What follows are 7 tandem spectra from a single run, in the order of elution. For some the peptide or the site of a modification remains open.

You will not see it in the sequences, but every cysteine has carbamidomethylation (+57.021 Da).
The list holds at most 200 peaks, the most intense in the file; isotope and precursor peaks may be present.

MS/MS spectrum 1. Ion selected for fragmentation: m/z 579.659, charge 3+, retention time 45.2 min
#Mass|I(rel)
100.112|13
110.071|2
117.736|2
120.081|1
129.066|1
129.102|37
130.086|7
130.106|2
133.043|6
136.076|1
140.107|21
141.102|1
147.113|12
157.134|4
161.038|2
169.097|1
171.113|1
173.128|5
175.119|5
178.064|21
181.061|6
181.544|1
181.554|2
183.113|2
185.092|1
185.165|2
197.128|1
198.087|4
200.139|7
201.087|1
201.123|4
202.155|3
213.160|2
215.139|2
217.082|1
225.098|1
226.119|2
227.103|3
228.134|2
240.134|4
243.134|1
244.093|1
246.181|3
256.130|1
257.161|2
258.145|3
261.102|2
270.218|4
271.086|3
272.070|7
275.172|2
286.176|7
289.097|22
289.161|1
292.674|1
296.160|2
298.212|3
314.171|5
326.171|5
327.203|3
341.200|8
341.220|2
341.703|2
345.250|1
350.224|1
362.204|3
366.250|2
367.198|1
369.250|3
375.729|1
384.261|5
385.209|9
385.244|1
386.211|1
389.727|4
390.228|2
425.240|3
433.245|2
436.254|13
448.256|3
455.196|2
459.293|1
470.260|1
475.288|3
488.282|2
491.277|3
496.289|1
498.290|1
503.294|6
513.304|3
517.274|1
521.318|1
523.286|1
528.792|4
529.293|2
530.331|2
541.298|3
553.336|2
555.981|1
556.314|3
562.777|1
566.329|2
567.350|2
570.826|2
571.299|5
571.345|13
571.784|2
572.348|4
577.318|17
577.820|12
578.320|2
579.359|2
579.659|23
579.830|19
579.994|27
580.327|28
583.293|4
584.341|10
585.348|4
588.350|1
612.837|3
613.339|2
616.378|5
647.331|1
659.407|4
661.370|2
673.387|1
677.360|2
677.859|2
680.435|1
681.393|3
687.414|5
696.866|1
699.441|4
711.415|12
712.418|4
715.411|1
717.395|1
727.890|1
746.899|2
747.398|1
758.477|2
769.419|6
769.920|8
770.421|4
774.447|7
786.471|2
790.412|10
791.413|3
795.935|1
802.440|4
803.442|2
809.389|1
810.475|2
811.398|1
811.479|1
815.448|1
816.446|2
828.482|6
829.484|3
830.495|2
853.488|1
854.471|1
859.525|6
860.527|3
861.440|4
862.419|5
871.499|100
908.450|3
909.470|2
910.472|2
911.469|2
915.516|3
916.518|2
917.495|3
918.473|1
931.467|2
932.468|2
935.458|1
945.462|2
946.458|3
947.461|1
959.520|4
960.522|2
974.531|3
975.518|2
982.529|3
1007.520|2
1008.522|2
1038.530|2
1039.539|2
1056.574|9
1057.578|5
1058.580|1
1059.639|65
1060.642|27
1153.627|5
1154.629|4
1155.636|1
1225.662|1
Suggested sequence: AKK[+56.0262]EAPPMEKPEVVK
How sure: fairly high
Modified residues: propionylation on K3
Formula: C78H133N19O23S
Neutral mass: 1735.955 Da
Peak labels: [(129.10, "y1-H2O+"), (130.09, "y1-NH3+"), (130.11, "y1-H2O+ iso1"), (147.11, "y1+"), (173.13, "y3++"), (183.11, "b2-NH3+"), (200.14, "b2+"), (246.18, "y2+"), (286.18, "y5++"), (292.67, "b5++"), (326.17, "internal PEV"), (341.20, "b6++"), (341.22, "y6-H2O++"), (341.70, "b6++ iso1"), (345.25, "y3+"), (350.22, "y6++"), (366.25, "b3-H2O+"), (367.20, "internal K[+56.0262]EA-H2O"), (384.26, "b3+"), (385.21, "internal K[+56.0262]EA"), (386.21, "internal K[+56.0262]EA iso1"), (389.73, "b7++"), (390.23, "b7++ iso1"), (425.24, "internal PEVV"), (455.20, "internal PPME"), (513.30, "b4+"), (528.79, "y9++"), (529.29, "y9++ iso1"), (553.34, "y5-H2O+"), (555.98, "y14+++"), (566.33, "b5-H2O+"), (571.35, "y5+"), (572.35, "y5+ iso1"), (577.32, "y10++"), (577.82, "y10++ iso1"), (578.32, "y10++ iso2"), (579.66, "prec+++"), (579.99, "prec+++ iso1"), (580.33, "prec+++ iso2"), (583.29, "internal PPMEK"), (584.34, "b5+"), (585.35, "b5+ iso1"), (612.84, "y11++"), (613.34, "y11++ iso1"), (677.36, "y12++"), (677.86, "y12++ iso1"), (681.39, "b6+"), (696.87, "b12++"), (699.44, "y6+"), (769.42, "y13++"), (769.92, "y13++ iso1"), (770.42, "y13++ iso2"), (795.94, "b14++"), (810.48, "y7-H2O+"), (811.48, "y7-H2O+ iso1"), (828.48, "y7+"), (829.48, "y7+ iso1"), (830.50, "y7+ iso2"), (959.52, "y8+"), (960.52, "y8+ iso1"), (1038.53, "b9+"), (1039.54, "b9+ iso1"), (1056.57, "y9+"), (1057.58, "y9+ iso1"), (1058.58, "y9+ iso2"), (1153.63, "y10+"), (1154.63, "y10+ iso1"), (1155.64, "y10+ iso2")]

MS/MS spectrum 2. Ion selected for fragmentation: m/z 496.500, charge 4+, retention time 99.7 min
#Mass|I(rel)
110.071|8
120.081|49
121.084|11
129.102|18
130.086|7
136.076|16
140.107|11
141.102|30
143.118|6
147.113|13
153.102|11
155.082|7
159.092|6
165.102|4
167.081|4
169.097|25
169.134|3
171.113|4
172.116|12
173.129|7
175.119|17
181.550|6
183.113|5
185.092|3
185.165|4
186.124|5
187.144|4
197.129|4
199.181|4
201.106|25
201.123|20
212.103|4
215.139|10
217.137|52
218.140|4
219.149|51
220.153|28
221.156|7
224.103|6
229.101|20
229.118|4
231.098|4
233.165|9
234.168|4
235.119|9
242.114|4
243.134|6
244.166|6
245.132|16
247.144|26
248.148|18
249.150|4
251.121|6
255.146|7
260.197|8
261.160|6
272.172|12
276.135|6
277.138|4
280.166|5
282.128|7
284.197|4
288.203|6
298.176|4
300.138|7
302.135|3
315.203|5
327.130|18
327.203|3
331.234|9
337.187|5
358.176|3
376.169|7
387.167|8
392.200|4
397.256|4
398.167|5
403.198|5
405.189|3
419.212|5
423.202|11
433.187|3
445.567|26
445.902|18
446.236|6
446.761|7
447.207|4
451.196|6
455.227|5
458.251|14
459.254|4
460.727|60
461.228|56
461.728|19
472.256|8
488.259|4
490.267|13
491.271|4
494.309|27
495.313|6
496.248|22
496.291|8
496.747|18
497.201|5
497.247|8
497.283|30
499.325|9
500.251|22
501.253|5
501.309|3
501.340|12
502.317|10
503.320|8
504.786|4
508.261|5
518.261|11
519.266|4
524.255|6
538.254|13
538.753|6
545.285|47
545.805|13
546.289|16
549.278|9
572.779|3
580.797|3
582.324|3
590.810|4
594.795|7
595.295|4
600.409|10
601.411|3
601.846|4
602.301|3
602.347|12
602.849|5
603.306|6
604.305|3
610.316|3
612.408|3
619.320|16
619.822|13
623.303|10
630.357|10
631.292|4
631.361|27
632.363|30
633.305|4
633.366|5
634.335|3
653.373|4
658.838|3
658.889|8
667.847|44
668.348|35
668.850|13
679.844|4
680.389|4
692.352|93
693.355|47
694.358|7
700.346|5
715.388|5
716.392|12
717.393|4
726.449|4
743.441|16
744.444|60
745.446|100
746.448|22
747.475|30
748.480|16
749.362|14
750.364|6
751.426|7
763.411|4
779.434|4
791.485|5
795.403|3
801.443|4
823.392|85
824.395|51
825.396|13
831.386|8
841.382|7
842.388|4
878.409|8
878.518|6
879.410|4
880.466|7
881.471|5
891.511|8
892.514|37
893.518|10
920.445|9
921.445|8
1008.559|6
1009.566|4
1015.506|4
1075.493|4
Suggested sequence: YGPSLMPGGN[+0.9840]KEAWPHIK
How sure: fairly high
Modified residues: deamidation on N10
Formula: C91H135N23O25S
Neutral mass: 1981.971 Da
Peak labels: [(110.07, "immonium H"), (129.10, "y1-H2O+"), (130.09, "y1-NH3+"), (136.08, "immonium Y"), (147.11, "y1+"), (159.09, "immonium W"), (260.20, "y2+"), (300.14, "b3-H2O+"), (387.17, "b4-H2O+"), (397.26, "y3+"), (445.57, "y12+++"), (445.90, "y12+++ iso1"), (446.24, "y12+++ iso2"), (490.27, "a5+"), (491.27, "a5+ iso1"), (494.31, "y4+"), (495.31, "y4+ iso1"), (500.25, "b5-H2O+"), (501.25, "b5-H2O+ iso1"), (504.79, "y8++"), (518.26, "b5+"), (519.27, "b5+ iso1"), (590.81, "y10++"), (610.32, "y11-H2O++"), (619.32, "y11++"), (619.82, "y11++ iso1"), (631.29, "b6-H2O+"), (658.84, "y12-H2O++"), (667.85, "y12++"), (668.35, "y12++ iso1"), (668.85, "y12++ iso2"), (680.39, "y5+"), (751.43, "y6+"), (880.47, "y7+"), (881.47, "y7+ iso1"), (1008.56, "y8+"), (1009.57, "y8+ iso1")]

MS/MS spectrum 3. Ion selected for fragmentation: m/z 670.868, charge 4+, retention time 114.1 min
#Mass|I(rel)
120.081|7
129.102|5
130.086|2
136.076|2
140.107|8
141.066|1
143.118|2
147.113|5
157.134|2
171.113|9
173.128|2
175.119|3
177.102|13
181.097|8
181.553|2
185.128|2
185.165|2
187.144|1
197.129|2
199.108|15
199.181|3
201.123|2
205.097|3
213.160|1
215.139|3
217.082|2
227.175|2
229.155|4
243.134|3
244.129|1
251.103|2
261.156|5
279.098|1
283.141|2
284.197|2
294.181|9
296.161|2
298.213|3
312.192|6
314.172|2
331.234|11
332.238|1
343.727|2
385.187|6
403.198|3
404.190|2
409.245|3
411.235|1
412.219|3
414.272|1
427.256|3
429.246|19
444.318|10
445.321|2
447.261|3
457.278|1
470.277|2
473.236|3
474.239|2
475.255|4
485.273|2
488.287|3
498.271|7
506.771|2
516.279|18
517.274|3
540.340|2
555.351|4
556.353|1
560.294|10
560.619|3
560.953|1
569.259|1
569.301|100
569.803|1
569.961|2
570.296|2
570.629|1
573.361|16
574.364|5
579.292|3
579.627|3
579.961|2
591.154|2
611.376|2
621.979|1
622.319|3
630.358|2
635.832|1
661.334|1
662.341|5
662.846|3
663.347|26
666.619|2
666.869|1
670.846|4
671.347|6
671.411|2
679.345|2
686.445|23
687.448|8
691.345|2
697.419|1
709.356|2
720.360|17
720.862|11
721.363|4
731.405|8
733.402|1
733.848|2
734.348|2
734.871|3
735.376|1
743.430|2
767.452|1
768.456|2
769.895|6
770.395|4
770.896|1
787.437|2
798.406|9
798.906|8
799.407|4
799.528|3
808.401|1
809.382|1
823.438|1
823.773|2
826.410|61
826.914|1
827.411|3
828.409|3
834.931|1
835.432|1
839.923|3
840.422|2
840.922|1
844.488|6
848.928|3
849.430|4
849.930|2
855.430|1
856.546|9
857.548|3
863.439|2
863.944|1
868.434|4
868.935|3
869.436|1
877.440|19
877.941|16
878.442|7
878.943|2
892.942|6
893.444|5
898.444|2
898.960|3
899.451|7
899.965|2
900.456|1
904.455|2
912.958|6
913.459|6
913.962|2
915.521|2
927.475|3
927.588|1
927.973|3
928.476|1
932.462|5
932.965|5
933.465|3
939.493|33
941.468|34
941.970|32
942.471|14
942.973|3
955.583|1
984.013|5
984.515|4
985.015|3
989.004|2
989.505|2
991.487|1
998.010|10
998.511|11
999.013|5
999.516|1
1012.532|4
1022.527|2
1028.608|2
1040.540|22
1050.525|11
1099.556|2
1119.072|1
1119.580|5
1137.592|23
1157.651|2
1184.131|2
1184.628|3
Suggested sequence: IVSRPEELREDDVGTGAGLLEIK[+56.0262]K
How sure: fairly high
Modified residues: propionylation on K23
Formula: C116H198N32O40
Neutral mass: 2679.443 Da
Peak labels: [(129.10, "y1-H2O+"), (130.09, "y1-NH3+"), (147.11, "y1+"), (185.17, "a2+"), (213.16, "b2+"), (284.20, "internal GLL"), (331.23, "y2+"), (332.24, "y2+ iso1"), (343.73, "y5++"), (409.25, "internal EIK[+56.0262]-H2O"), (427.26, "internal EIK[+56.0262]"), (444.32, "y3+"), (445.32, "y3+ iso1"), (540.34, "internal LEIK[+56.0262]"), (555.35, "y4-H2O+"), (556.35, "y4-H2O+ iso1"), (573.36, "y4+"), (574.36, "y4+ iso1"), (686.45, "y5+"), (687.45, "y5+ iso1"), (720.36, "b12++"), (720.86, "b12++ iso1"), (721.36, "b12++ iso2"), (769.90, "b13++"), (770.40, "b13++ iso1"), (770.90, "b13++ iso2"), (798.41, "b14++"), (798.91, "b14++ iso1"), (799.41, "b14++ iso2"), (799.53, "y6+"), (823.44, "y22+++"), (823.77, "y22+++ iso1"), (839.92, "b15-H2O++"), (840.42, "b15-H2O++ iso1"), (840.92, "b15-H2O++ iso2"), (848.93, "b15++"), (849.43, "b15++ iso1"), (849.93, "b15++ iso2"), (856.55, "y7+"), (857.55, "y7+ iso1"), (868.43, "b16-H2O++"), (868.94, "b16-H2O++ iso1"), (869.44, "b16-H2O++ iso2"), (877.44, "b16++"), (877.94, "b16++ iso1"), (878.44, "b16++ iso2"), (878.94, "b16++ iso3"), (912.96, "b17++"), (913.46, "b17++ iso1"), (913.96, "b17++ iso2"), (927.59, "y8+"), (932.46, "b18-H2O++"), (932.97, "b18-H2O++ iso1"), (933.47, "b18-H2O++ iso2"), (941.47, "b18++"), (941.97, "b18++ iso1"), (942.47, "b18++ iso2"), (942.97, "b18++ iso3"), (989.00, "b19-H2O++"), (989.51, "b19-H2O++ iso1"), (998.01, "b19++"), (998.51, "b19++ iso1"), (999.01, "b19++ iso2"), (999.52, "b19++ iso3"), (1119.07, "b21++")]

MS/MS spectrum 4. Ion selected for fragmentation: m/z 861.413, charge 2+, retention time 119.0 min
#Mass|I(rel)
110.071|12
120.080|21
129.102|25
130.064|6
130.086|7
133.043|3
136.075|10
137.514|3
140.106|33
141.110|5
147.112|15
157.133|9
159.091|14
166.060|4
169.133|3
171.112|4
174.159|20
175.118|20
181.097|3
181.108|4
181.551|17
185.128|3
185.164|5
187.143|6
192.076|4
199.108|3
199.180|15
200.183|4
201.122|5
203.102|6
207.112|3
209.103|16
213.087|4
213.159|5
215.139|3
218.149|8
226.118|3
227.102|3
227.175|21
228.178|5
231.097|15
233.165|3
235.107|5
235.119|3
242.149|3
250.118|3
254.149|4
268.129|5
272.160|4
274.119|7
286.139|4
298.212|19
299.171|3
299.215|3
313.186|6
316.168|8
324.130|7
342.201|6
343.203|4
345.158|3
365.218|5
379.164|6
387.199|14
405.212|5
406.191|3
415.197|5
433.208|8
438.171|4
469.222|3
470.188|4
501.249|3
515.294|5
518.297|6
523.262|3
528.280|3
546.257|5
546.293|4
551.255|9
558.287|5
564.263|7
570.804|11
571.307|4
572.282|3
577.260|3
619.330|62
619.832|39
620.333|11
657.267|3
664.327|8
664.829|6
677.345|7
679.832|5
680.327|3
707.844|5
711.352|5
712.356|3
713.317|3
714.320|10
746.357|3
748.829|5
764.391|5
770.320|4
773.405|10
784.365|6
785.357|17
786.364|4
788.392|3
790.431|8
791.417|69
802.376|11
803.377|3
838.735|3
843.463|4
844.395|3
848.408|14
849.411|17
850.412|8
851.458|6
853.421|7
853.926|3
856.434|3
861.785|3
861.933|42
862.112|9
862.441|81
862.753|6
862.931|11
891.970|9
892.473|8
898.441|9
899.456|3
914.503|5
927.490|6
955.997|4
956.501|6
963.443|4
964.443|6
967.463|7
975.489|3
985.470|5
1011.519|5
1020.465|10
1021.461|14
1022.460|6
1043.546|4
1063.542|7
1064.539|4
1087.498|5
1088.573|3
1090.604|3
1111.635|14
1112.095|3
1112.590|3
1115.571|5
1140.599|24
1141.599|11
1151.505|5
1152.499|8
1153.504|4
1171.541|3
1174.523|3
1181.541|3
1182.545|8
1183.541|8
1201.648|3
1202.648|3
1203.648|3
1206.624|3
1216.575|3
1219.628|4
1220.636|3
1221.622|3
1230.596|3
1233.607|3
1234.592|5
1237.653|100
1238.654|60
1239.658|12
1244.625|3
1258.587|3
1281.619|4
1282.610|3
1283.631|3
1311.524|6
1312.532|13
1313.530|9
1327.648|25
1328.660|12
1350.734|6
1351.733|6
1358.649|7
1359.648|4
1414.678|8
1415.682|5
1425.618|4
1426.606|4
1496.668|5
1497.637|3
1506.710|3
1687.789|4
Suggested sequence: ILALCMGN[+0.9840]HELYMR
How sure: fairly high
Modified residues: deamidation on N8
Formula: C74H120N20O21S3
Neutral mass: 1720.811 Da
Peak labels: [(110.07, "immonium H"), (133.04, "immonium C(cam)"), (136.08, "immonium Y"), (175.12, "y1+"), (199.18, "a2+"), (200.18, "a2+ iso1"), (227.18, "b2+"), (228.18, "b2+ iso1"), (298.21, "b3+"), (299.22, "b3+ iso1"), (469.22, "y3+"), (711.35, "y5+"), (712.36, "y5+ iso1"), (848.41, "y6+"), (963.44, "y7+"), (1020.47, "y8+"), (1151.51, "y9+"), (1311.52, "y10+")]

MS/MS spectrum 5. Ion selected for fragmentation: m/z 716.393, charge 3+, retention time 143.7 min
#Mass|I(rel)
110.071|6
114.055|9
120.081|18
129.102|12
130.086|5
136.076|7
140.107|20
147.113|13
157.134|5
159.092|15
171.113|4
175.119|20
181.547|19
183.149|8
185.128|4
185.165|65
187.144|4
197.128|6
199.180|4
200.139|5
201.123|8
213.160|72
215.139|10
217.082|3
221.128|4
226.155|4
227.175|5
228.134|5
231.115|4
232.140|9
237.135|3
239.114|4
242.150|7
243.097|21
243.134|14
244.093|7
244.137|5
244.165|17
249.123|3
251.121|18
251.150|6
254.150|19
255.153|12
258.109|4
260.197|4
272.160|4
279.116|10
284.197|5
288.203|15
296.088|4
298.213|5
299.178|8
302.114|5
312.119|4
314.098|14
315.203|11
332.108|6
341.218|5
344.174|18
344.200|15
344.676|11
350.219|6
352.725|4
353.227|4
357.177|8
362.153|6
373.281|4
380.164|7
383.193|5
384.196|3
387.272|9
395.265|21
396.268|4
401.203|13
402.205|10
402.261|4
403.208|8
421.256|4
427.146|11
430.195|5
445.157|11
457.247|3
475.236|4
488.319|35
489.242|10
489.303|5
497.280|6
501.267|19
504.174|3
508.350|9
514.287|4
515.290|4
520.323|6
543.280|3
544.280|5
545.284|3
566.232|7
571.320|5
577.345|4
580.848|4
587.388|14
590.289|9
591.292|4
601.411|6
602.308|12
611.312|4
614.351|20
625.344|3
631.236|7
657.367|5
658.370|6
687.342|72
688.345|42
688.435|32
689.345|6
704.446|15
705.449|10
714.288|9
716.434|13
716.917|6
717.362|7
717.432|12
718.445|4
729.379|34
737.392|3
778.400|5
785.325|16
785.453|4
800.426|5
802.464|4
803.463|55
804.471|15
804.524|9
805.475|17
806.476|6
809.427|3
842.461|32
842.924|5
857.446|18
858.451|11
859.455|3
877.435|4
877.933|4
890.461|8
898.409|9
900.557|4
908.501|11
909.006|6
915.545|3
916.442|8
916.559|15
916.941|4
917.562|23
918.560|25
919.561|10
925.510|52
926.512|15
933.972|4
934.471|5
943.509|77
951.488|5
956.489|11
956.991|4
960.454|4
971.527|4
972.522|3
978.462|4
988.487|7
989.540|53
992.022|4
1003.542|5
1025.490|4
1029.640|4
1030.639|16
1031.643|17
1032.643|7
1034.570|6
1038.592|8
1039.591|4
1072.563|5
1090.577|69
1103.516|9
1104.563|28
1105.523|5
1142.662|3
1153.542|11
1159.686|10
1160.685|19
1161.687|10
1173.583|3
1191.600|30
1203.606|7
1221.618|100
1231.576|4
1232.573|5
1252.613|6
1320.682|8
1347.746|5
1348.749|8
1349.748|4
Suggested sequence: LHVAVK[+56.0262]VLQDMGLPTGAEGR
How sure: low
Neutral mass: 2146.157 Da
Peak labels: [(110.07, "immonium H"), (175.12, "y1+"), (232.14, "y2+"), (251.15, "b2+"), (344.17, "y7++"), (344.68, "y7++ iso1"), (350.22, "b3+"), (352.73, "b6++"), (353.23, "b6++ iso1"), (402.26, "b7++"), (421.26, "b4+"), (489.24, "y5+"), (520.32, "b5+"), (590.29, "y6+"), (591.29, "y6+ iso1"), (687.34, "y7+"), (688.35, "y7+ iso1"), (689.35, "y7+ iso2"), (704.45, "b6+"), (705.45, "b6+ iso1"), (800.43, "y8+"), (857.45, "y9+"), (858.45, "y9+ iso1"), (859.46, "y9+ iso2"), (988.49, "y10+"), (1103.52, "y11+"), (1142.66, "b10-NH3+"), (1159.69, "b10+"), (1231.58, "y12+"), (1232.57, "y12+ iso1"), (1347.75, "b12+"), (1348.75, "b12+ iso1"), (1349.75, "b12+ iso2")]

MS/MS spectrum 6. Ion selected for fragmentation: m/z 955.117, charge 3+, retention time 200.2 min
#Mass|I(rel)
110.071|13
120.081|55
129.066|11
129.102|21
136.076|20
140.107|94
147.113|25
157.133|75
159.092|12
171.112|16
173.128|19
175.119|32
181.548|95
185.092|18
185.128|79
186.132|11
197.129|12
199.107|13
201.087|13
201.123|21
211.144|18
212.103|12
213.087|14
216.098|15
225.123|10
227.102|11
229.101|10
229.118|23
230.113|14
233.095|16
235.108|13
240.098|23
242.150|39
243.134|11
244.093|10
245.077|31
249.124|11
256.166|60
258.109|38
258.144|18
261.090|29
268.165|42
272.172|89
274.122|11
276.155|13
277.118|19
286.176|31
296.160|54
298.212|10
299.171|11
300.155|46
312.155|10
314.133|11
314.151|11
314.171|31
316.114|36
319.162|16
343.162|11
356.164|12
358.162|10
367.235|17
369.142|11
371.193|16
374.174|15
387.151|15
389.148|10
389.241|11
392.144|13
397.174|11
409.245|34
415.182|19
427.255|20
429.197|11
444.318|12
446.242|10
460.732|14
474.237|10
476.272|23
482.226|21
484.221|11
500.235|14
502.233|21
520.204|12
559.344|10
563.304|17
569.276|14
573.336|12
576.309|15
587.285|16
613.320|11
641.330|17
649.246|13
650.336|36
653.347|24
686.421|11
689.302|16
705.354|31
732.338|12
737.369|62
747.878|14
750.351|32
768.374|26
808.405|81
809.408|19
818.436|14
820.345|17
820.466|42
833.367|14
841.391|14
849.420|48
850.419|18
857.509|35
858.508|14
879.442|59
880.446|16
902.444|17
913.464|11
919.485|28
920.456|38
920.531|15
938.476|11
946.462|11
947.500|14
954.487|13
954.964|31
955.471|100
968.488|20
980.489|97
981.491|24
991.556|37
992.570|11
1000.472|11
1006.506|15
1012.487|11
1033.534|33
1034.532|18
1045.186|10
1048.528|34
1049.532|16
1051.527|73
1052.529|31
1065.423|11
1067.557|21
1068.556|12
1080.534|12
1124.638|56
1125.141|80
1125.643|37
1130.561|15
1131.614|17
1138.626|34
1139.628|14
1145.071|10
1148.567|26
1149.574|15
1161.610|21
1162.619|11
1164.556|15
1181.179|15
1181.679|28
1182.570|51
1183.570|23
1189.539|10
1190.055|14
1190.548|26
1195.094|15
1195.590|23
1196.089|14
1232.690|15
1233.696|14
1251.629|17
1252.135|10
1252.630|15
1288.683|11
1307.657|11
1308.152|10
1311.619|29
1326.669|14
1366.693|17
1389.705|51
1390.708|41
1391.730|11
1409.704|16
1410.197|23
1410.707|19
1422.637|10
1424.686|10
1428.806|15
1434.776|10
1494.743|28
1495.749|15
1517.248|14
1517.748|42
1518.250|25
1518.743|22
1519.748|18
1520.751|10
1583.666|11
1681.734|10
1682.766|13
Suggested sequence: EK[+56.0262]LCYVALDFEQEMATAASSSSLEK
How sure: fairly high
Modified residues: propionylation on K2
Formula: C123H195N29O45S2
Neutral mass: 2862.329 Da
Peak labels: [(120.08, "immonium F"), (129.10, "y1-H2O+"), (136.08, "immonium Y"), (147.11, "y1+"), (212.10, "internal AAS-H2O"), (230.11, "internal AAS"), (258.14, "y2-H2O+"), (276.16, "y2+"), (286.18, "a2+"), (296.16, "b2-H2O+"), (300.16, "internal ALD"), (314.17, "b2+"), (369.14, "internal EQE-H2O"), (387.15, "internal EQE"), (389.15, "internal QEM"), (389.24, "y3+"), (392.14, "internal DFE"), (409.25, "b3-H2O+"), (427.26, "b3+"), (460.73, "b7++"), (476.27, "y4+"), (520.20, "internal DFEQ"), (563.30, "y5+"), (569.28, "b4-H2O+"), (587.29, "b4+"), (650.34, "y6+"), (732.34, "b5-H2O+"), (737.37, "y7+"), (750.35, "b5+"), (808.41, "y8+"), (809.41, "y8+ iso1"), (841.39, "b13++"), (849.42, "b6+"), (850.42, "b6+ iso1"), (879.44, "y9+"), (880.45, "y9+ iso1"), (902.44, "b7-H2O+"), (920.46, "b7+"), (980.49, "y10+"), (981.49, "y10+ iso1"), (1033.53, "b8+"), (1034.53, "b8+ iso1"), (1051.53, "y11+"), (1052.53, "y11+ iso1"), (1130.56, "b9-H2O+"), (1148.57, "b9+"), (1149.57, "b9+ iso1"), (1164.56, "y12-H2O+"), (1182.57, "y12+"), (1183.57, "y12+ iso1"), (1311.62, "y13+"), (1422.64, "y14-NH3+"), (1424.69, "b11+")]

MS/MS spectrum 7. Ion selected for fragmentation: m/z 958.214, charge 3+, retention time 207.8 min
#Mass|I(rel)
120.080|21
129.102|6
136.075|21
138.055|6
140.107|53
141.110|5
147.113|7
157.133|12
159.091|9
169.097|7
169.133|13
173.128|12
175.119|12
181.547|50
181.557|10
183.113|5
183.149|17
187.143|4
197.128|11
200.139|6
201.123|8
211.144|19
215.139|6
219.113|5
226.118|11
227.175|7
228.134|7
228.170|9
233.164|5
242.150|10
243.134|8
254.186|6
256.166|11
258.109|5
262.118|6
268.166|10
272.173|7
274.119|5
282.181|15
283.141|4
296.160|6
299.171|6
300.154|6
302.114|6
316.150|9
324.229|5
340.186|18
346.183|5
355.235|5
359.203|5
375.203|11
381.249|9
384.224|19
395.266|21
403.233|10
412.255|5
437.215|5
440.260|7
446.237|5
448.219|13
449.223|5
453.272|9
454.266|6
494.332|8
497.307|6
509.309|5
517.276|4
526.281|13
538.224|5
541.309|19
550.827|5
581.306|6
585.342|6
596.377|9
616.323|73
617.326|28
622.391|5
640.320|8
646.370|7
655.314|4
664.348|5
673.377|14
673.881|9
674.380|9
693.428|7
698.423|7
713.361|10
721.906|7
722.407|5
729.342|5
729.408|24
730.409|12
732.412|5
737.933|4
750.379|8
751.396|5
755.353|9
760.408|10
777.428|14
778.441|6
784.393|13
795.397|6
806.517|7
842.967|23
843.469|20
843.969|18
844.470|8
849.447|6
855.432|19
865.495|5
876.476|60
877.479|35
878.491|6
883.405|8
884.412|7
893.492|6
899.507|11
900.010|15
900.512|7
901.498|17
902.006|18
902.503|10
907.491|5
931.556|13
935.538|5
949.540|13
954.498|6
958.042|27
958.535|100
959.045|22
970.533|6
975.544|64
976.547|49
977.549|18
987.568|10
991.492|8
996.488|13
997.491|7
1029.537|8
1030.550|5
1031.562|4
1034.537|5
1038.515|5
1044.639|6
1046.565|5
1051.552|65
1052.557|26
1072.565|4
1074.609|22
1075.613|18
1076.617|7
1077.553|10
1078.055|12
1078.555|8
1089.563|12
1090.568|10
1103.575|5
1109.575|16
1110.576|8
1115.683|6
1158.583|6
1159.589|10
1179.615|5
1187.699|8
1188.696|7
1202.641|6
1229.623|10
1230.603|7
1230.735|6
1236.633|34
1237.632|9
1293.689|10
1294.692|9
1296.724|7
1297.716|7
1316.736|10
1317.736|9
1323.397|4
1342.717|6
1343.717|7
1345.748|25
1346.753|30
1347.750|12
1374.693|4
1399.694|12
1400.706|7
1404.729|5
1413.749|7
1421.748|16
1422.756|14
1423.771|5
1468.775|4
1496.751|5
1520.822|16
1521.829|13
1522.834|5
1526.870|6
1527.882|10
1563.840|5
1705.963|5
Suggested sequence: K[+56.0262]AQLVVIAHDVDPIELVVFLPALCR with an M+1 precursor
How sure: medium
Neutral mass: 2871.620 Da (M+1 peak)
Peak labels: [(120.08, "immonium F"), (157.13, "a1+"), (175.12, "y1+"), (228.17, "a2+"), (256.17, "b2+"), (282.18, "internal LPA"), (300.15, "y5-NH3++"), (340.19, "internal PIE"), (384.22, "b3+"), (395.27, "internal LPAL"), (412.26, "internal AQLV"), (437.22, "internal IAHD"), (453.27, "internal PIEL"), (497.31, "b4+"), (596.38, "b5+"), (616.32, "y5+"), (617.33, "y5+ iso1"), (673.38, "b12++"), (673.88, "b12++ iso1"), (674.38, "b12++ iso2"), (721.91, "b13++"), (722.41, "b13++ iso1"), (729.41, "y6+"), (730.41, "y6+ iso1"), (778.44, "b14++"), (842.97, "b15++"), (843.47, "b15++ iso1"), (843.97, "b15++ iso2"), (844.47, "b15++ iso3"), (876.48, "y7+"), (877.48, "y7+ iso1"), (899.51, "b16++"), (900.01, "b16++ iso1"), (900.51, "b16++ iso2"), (975.54, "y8+"), (976.55, "y8+ iso1"), (977.55, "y8+ iso2"), (1074.61, "y9+"), (1075.61, "y9+ iso1"), (1076.62, "y9+ iso2"), (1187.70, "y10+"), (1188.70, "y10+ iso1"), (1316.74, "y11+"), (1317.74, "y11+ iso1"), (1345.75, "b12+"), (1346.75, "b12+ iso1"), (1347.75, "b12+ iso2"), (1526.87, "y13+"), (1527.88, "y13+ iso1")]

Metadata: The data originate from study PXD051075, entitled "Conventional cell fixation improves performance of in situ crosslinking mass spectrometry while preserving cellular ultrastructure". Species in the dataset: Escherichia coli and Homo sapiens. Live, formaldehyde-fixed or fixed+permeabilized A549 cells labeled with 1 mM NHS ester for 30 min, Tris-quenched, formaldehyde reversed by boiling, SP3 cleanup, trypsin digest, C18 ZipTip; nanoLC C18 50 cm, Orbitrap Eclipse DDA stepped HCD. Sample conditions: strain: A549; material: cells; treatment: 4% formaldehyde fixation; dose: 1 mM labeling reagent; time: 30 min labeling; medium: Ham's F-12K with 10% FBS. Enzyme used for proteolysis: trypsin. Fragmentation was carried out by HCD, with Orbitrap Eclipse as the instrument.